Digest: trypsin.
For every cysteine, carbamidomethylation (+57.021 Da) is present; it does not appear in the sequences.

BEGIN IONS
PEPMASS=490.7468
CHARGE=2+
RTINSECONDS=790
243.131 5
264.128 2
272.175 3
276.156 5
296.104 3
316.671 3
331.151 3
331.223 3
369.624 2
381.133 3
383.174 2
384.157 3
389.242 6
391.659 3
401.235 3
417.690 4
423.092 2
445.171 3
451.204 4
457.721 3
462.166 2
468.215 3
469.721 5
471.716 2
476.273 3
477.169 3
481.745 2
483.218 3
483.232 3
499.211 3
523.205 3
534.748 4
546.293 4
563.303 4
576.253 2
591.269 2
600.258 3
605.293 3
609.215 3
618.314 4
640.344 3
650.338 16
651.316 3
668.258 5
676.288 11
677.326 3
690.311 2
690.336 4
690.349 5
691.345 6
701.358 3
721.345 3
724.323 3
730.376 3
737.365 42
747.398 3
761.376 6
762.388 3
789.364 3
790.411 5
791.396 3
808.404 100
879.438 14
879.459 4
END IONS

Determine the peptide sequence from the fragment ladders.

The neutral mass is 979.479 Da for the 2+ precursor at m/z 490.7468.

In the y series, reading runs from the C-terminus and begins at water plus a proton (19.018):
y2 276.156: +257.138 = a gap that could be E + K, or R + T
y3 389.242: +113.086 = L/I
y4 476.273: +87.031 = S
y5 563.303: +87.030 = S
y6 650.338: +87.035 = S
y7 737.365: +87.027 = S
y8 808.404: +71.039 = A
y9 879.438: +71.034 = A
Step from the final y ion to the whole peptide (MH+): 101.05 = T

Partial sequence: TAASSSSL{257.138}. Mass does not tell L from I, so L stands for either.

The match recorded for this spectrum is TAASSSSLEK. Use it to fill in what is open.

Gap 257.138 -> EK (257.138)
Peptide mass: 979.482 Da (calculated).

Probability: 99%
Explained peaks: 276.156 y2, 389.242 y3, 476.273 y4, 563.303 y5, 650.338 y6, 737.365 y7, 808.404 y8, 879.438 y9, 316.671 y6-H2O²⁺, 481.745 prec-H2O²⁺